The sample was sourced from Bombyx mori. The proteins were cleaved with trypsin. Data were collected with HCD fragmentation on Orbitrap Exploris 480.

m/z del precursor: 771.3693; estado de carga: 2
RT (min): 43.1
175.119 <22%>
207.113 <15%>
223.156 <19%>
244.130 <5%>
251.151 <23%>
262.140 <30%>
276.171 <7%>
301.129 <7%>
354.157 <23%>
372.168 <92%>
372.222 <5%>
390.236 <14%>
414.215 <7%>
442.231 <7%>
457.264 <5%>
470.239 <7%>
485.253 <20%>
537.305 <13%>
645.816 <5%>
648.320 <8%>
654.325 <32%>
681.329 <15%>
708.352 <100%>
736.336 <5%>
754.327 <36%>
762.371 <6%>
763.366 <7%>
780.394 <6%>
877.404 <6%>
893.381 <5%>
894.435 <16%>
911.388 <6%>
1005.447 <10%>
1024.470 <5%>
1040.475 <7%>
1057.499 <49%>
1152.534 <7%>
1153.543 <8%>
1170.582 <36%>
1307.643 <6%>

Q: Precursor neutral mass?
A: That works out to 1540.724 Da: (m/z − 1.00728) × 2.

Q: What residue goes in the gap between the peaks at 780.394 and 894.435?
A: The peaks are 114.041 apart, matching asparagine (N) with residue mass 114.043.

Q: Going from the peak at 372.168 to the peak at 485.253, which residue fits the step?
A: The gap amounts to 113.085; the matching residue is leucine or isoleucine (L/I) at residue mass 113.084.

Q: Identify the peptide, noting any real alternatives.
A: AYHLYNNEFKDK (confidence 0.90)

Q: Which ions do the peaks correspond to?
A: 207.11: a2 | 223.16: HL-CO internal | 244.13: y2-H2O | 251.15: HL internal | 262.14: y2 | 276.17: FK internal | 301.13: YH internal | 354.16: b3-H2O | 372.17: b3 | 372.22: y3-H2O | 390.24: y3 | 414.22: YHL internal | 485.25: b4 | 537.31: y4 | 645.82: y10-NH3^2+ | 648.32: b5 | 654.33: y10^2+ | 763.37: y6-NH3 | 780.39: y6 | 877.40: y7-NH3 | 894.44: y7 | 1005.45: b8 | 1040.48: y8-NH3 | 1057.50: y8 | 1170.58: y9 | 1307.64: y10

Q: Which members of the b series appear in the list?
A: b3, b4, b5 and b8.

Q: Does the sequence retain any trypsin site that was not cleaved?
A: Missed after K10; count 1.